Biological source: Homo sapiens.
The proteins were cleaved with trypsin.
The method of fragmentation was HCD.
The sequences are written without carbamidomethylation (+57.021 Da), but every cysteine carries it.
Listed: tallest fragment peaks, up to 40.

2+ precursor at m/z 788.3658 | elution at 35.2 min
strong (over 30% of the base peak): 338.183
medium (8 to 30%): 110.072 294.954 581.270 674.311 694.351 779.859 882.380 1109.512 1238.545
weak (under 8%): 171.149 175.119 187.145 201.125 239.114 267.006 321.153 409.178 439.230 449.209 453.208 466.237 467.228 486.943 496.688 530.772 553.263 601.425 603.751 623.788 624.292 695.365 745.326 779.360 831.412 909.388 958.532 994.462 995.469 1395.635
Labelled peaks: 110.072 -> immonium H, 175.119 -> y1, 201.125 -> a2, 239.114 -> int. TH, 321.153 -> y2-NH3, 338.183 -> y2, 439.230 -> a4, 449.209 -> b4-H2O, 453.208 -> y3, 467.228 -> b4, 553.263 -> b9-H2O(2+), 581.270 -> b5, 623.788 -> y9(2+), 624.292 -> y9(2+)+i, 674.311 -> y10(2+), 694.351 -> b6, 745.326 -> y5, 779.360 -> precursor-H2O(2+), 779.859 -> precursor-NH3(2+), 831.412 -> b7, 882.380 -> y6, 994.462 -> b8, 995.469 -> y7, 1109.512 -> y8, 1238.545 -> b10
Ranking:
  DITHNIHYEN[+0.9840]YR, very strong
Modifications: deamidation on N10
Calculated monoisotopic mass: 1574.7114 Da
Intensity explained: 86%
Protein: Septin-12 (SEPTIN12, Q8IYM1)
Position in protein: 300-311
Residues whose order the peaks leave open: D1-I2